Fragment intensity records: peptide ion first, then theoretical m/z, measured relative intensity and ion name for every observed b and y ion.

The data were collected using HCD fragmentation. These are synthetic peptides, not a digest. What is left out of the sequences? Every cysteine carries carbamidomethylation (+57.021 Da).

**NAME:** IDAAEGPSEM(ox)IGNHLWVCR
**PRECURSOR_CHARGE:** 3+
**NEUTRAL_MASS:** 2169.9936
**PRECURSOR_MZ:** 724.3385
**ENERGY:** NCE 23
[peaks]
> [175.119, 2] y_1+
> [229.118, 29] b_2+
> [300.155, 29] b_3+
> [371.193, 18] b_4+
> [434.218, 2] y_3+
> [500.235, 18] b_5+
> [521.256, 2] y_8++
> [557.257, 8] b_6+
> [620.297, 6] y_4+
> [651.316, 4] y_10++
> [715.837, 10] y_11++
> [733.381, 2] y_5+
> [807.879, 55] y_13++
> [836.390, 100] y_14++
> [869.399, 4] b_16++
> [900.911, 55] y_15++
> [936.430, 24] y_16++
> [971.949, 29] y_17++
> [1029.462, 18] y_18++
> [1041.505, 2] y_8+

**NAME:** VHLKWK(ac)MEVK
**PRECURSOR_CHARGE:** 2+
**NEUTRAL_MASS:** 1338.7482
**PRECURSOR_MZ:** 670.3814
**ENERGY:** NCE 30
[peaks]
> [147.113, 32] y_1+
> [237.135, 100] b_2+
> [246.181, 21] y_2+
> [350.219, 37] b_3+
> [506.264, 7] y_4+
> [547.794, 24] b_8++
> [552.318, 5] y_8++
> [597.329, 15] b_9++
> [620.847, 59] y_9++
> [676.370, 6] y_5+
> [862.449, 35] y_6+
> [990.544, 43] y_7+
> [1094.582, 15] b_8+
> [1103.628, 63] y_8+
> [1193.650, 13] b_9+

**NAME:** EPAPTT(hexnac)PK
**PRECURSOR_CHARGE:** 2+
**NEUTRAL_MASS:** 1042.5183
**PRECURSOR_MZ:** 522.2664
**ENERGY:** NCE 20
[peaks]
> [227.103, 9] b_2+
> [244.166, 30] y_2+
> [298.140, 15] b_3+
> [373.700, 100] y_5++
> [409.219, 57] y_6++
> [457.745, 22] y_7++
> [548.293, 9] y_3+
> [649.340, 9] y_4+
> [746.393, 84] y_5+
> [817.430, 40] y_6+

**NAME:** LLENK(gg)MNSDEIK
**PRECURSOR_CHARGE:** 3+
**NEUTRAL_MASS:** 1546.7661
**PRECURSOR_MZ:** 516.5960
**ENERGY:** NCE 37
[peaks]
> [147.113, 78] y_1+
> [227.175, 40] b_2+
> [260.197, 51] y_2+
> [356.218, 5] b_3+
> [356.703, 2] b_5++
> [389.239, 18] y_3+
> [470.261, 4] b_4+
> [504.266, 23] y_4+
> [539.763, 10] y_8++
> [591.298, 57] y_5+
> [596.785, 5] y_9++
> [705.341, 100] y_6+
> [712.399, 8] b_5+
> [836.382, 80] y_7+
> [1078.520, 10] y_8+
> [1192.563, 8] y_9+